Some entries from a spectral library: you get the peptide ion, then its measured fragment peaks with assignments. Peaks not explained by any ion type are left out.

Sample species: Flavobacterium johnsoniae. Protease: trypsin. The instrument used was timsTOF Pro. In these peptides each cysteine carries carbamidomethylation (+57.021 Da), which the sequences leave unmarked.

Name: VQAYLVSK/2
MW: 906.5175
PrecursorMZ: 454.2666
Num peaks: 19
211.109 4 b2-NH3
228.131 3 b2
234.147 2 y2
235.107 18 internal AY
277.153 4 internal YL
299.169 3 b3
300.192 4 internal LVS
315.201 3 y3-H2O
333.214 19 y3
348.191 25 internal AYL
395.726 11 y7-H2O(2+)
446.296 18 y4
462.227 5 b4
476.252 3 internal QAYL
591.350 2 y5-H2O
609.356 19 y5
680.397 100 y6
791.424 47 y7-NH3
808.458 24 y7
ID confidence: 0.99

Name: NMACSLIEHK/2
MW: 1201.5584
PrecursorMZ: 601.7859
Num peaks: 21
218.095 8 a2
246.090 17 b2
284.170 13 y2
299.116 4 b3-H2O
317.126 13 b3
380.193 6 internal IEH
395.207 11 y3-H2O
413.212 21 y3
526.297 19 y4
544.766 17 y9(2+)
564.190 3 b5
639.382 15 y5
677.273 9 b6
726.411 35 y6
869.423 4 y7-NH3
886.446 58 y7
939.475 7 y8-H2O
957.479 88 y8
1056.458 4 b9
1088.518 40 y9
1202.568 100 parent
ID confidence: 0.99

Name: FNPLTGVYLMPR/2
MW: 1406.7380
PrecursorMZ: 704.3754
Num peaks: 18
262.117 6 b2
272.159 10 internal LTG
342.146 6 b3-NH3
403.209 6 y3
455.233 8 b4-NH3
472.248 6 b4
516.296 25 y4
565.315 10 y10-NH3(2+)
573.303 10 b5
573.821 45 y10(2+)
679.363 49 y5
778.431 32 y6
835.447 79 y7
892.453 5 b8
918.488 4 y8-H2O
936.494 100 y8
1005.541 2 b9
1146.639 40 y10
ID confidence: 0.99